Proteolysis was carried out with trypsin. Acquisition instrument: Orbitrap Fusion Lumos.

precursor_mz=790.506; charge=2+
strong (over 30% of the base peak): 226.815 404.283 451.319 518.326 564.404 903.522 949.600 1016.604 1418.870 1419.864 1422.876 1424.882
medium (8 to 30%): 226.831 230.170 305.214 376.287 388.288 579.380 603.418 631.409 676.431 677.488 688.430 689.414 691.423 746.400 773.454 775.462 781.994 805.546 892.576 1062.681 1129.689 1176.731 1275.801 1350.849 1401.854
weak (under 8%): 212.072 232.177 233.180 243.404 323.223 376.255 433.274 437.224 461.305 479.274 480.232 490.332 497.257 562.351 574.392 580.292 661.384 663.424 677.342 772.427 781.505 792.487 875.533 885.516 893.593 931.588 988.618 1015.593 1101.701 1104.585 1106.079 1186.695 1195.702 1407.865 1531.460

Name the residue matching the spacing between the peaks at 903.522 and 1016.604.
Observed 113.082, residue mass 113.084, matched to leucine or isoleucine (L/I).

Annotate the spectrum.
y1 at 451.319, b1 at 404.283, b2 at 518.326, y2 at 564.404, y6 at 949.600, b6 at 903.522, b7 at 1016.604, y8 at 1176.731, b8 at 1129.689, intact tag at 305.214, b3 at 631.409, y3 at 677.488, a1 at 376.287, a3 at 603.418, b5 at 775.462, b4 at 688.430, y7 at 1062.681, p-NH3++ at 781.994, y4 at 805.546, y5 at 892.576, b6-H2O at 885.516, p-H2O++ at 781.505, a2 at 490.332, y6-H2O at 931.588, a8 at 1101.701

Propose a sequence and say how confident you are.
[+304.2071]-VNIGSQIIK[+304.2071]
Reliability: 99%

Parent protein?
Small ribosomal subunit protein uS4B (rpsD2, Q6MIP0), residues 129 to 137.

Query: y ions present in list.
y1, y2, y3, y4, y5, y6, y7 and y8.

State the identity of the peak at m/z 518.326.
The ion b2 accounts for m/z 518.326: the first 2 residues (VN), charge 1+.

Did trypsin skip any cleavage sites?
Zero.